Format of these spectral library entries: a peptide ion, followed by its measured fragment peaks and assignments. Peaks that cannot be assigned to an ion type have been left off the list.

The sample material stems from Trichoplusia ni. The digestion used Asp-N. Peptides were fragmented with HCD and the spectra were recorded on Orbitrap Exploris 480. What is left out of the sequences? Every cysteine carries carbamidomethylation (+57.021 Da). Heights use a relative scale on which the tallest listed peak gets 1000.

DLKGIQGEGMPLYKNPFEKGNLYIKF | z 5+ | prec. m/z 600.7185
productMz: 120.081 intensity: 243 ann: imm. F
productMz: 136.076 intensity: 388 ann: imm. Y
productMz: 159.077 intensity: 125 ann: int GE-CO
productMz: 166.087 intensity: 118 ann: y1+
productMz: 183.149 intensity: 282 ann: int PL-CO
productMz: 187.071 intensity: 193 ann: int GE
productMz: 201.123 intensity: 1000 ann: a2+
productMz: 211.144 intensity: 283 ann: int PL
productMz: 229.119 intensity: 136 ann: b2+
productMz: 242.186 intensity: 190 ann: int LK
productMz: 244.093 intensity: 303 ann: int GEG
productMz: 277.155 intensity: 116 ann: y2-NH3+
productMz: 292.166 intensity: 80 ann: int YK
productMz: 294.181 intensity: 494 ann: y2+
productMz: 328.193 intensity: 87 ann: b6++
productMz: 339.203 intensity: 187 ann: b3-H2O+
productMz: 396.225 intensity: 93 ann: b4-H2O+
productMz: 407.265 intensity: 78 ann: y3+
productMz: 414.235 intensity: 215 ann: b4+
productMz: 427.269 intensity: 94 ann: int KGIQ
productMz: 499.325 intensity: 111 ann: a5+
productMz: 527.320 intensity: 392 ann: b5+
productMz: 616.345 intensity: 134 ann: int PLYKN
productMz: 657.697 intensity: 591 ann: y16+++
productMz: 678.372 intensity: 124 ann: y11++
productMz: 701.378 intensity: 78 ann: y17+++
productMz: 712.399 intensity: 121 ann: b7+
productMz: 854.484 intensity: 110 ann: y7+
productMz: 880.975 intensity: 125 ann: y14++
productMz: 881.469 intensity: 250 ann: y14++ 13C
productMz: 898.466 intensity: 180 ann: b9+
productMz: 937.515 intensity: 139 ann: y15++
productMz: 982.575 intensity: 102 ann: y8+
productMz: 986.042 intensity: 237 ann: y16++
productMz: 1355.735 intensity: 123 ann: y11+
Assignment confidence: almost certain